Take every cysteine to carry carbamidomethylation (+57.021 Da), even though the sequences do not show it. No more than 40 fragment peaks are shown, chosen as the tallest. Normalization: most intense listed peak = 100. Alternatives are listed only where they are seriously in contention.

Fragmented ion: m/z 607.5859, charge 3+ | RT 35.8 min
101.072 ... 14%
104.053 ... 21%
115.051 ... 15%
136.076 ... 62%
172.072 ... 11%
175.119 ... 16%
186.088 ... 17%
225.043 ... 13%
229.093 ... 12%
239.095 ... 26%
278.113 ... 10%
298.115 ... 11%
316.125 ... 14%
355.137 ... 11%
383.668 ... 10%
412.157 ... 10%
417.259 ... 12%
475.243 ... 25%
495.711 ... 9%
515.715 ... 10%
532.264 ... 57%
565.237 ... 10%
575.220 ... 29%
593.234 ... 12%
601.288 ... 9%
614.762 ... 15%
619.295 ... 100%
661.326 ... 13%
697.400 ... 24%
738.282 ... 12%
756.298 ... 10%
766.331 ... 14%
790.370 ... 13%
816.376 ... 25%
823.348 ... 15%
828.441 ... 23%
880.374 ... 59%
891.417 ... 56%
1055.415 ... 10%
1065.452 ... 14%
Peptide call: GGGGSGGYYGQGGM(+15.99)SGGGWR
P(correct): 0.99
Elemental formula: C75H105N25O27S; Precursor error: +1.4 ppm; Share of listed intensity explained: 77%; Cleavages seen: 13 of 19; Species: Homo sapiens
Assignments: 619.30: y6 | 136.08: Y immonium | 880.37: y9 | 532.26: y5 | 575.22: b8-H2O | 475.24: y4 | 816.38: y9-CH4SO | 104.05: M immonium | 186.09: internal GQ | 175.12: y1 | 823.35: y8 | 115.05: b2 | 614.76: y12²⁺ | 1065.45: y11 | 316.13: b5 | 766.33: y7 | 101.07: Q immonium | 593.23: b8 | 738.28: b9-H2O | 229.09: b4 | 172.07: b3 | 355.14: b6-H2O | 298.12: b5-H2O | 565.24: a8 | 412.16: b7-H2O | 278.11: internal GGY | 1055.42: b13 | 756.30: b9 | 383.67: y7²⁺ | 495.71: y10-H2O²⁺ | 601.29: y6-H2O

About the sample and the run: Sample origin: Homo sapiens. Conditions of this sample: extract: K-GG peptide immunoprecipitation; treatment: none. enzyme=trypsin. Peptide fragmentation: HCD.